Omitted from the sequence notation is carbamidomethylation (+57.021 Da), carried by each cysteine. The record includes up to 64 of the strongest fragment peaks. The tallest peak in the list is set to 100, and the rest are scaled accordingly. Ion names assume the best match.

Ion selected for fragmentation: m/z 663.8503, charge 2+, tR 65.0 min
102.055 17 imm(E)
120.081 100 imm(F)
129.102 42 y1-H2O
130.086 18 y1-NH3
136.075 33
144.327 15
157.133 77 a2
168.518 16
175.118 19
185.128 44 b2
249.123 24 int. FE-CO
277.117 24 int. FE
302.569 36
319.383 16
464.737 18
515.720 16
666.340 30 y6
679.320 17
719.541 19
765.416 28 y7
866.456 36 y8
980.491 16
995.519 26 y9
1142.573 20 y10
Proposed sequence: AIFETVGSFVEK, probable, 90%
Mods: none
Formula: C62H95N13O19
Error: -0.5 ppm
Share of listed intensity explained: 69%
Organism: Aspergillus brasiliensis
Measured neutral mass: 1325.686 Da

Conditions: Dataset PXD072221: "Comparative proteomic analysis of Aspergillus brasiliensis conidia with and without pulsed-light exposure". The sample was taken from Aspergillus brasiliensis CBS 101740. Digestion enzyme: trypsin. The data come from Q Exactive HF.